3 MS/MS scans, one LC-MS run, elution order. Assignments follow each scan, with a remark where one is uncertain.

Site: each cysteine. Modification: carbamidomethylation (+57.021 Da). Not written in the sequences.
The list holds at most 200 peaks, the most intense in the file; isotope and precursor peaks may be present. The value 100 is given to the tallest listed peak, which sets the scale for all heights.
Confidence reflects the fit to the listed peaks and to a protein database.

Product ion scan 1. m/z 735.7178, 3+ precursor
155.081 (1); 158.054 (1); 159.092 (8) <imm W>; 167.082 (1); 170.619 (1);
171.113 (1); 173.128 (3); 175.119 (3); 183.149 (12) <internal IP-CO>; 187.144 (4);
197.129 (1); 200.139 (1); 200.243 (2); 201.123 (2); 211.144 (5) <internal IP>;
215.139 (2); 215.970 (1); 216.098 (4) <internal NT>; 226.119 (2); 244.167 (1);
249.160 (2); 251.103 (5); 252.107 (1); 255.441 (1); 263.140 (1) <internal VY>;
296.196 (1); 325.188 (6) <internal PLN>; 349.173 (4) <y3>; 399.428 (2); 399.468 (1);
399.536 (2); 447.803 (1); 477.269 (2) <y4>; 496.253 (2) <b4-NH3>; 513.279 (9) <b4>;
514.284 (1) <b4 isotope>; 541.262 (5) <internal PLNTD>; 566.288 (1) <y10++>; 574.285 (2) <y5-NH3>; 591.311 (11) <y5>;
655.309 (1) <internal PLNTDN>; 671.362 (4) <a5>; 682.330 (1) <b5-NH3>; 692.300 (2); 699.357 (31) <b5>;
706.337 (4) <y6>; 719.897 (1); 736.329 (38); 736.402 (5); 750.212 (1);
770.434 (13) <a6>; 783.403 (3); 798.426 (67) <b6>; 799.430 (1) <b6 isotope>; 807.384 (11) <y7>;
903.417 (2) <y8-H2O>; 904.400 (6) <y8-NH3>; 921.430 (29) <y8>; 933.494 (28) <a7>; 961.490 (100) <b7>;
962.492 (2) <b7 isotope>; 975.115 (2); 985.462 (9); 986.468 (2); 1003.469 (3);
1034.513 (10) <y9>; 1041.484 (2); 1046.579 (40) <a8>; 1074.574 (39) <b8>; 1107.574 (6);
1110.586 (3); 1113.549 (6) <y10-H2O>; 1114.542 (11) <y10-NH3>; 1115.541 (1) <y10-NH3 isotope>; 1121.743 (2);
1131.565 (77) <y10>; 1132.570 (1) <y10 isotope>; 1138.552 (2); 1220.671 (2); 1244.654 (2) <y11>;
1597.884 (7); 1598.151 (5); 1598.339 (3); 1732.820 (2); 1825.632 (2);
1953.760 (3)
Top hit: DRLQWVYIPLNTDNKSDK
Probability correct: 0.99
Also possible: none in contention
Precursor error: +4.1 ppm; Share of listed intensity explained: 79%

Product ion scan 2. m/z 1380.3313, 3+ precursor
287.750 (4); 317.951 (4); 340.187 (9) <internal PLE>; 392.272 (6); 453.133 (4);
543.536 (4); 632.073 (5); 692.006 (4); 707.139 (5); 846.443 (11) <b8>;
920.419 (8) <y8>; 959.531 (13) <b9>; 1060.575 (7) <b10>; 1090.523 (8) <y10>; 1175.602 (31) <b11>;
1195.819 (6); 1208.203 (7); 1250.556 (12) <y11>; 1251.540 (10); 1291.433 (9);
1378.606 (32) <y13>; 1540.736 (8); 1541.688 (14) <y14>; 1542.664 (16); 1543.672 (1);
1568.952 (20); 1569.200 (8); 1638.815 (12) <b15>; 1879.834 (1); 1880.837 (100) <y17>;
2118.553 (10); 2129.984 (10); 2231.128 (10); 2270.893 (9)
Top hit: RLFAGATELTDYSNVATTVFTPLEYGACGLSEEDAIEK
Probability correct: 0.90
Also possible: none in contention
Precursor error: -0.2 ppm; Share of listed intensity explained: 62%

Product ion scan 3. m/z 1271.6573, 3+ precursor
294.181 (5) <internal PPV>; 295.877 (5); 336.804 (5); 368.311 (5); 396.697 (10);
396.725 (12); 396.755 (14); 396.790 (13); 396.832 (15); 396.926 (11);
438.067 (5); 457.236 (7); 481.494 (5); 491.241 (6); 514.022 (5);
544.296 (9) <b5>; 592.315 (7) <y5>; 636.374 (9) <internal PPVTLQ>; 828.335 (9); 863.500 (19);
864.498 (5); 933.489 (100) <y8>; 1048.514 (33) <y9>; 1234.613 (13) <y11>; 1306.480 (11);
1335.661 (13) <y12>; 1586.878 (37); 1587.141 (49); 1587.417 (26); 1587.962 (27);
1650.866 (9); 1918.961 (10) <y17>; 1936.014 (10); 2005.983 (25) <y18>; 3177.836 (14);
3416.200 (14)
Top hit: TTELVNSSLPPVTLQNISLNNELTSVDPMLNSLMK
Probability correct: 0.60
Also possible: none in contention

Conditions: Organism(s): Schistosoma mansoni. Experimental condition: material: esophageal fragment; time: adult, 45 days after mouse infection. Peptides were produced with trypsin as the protease.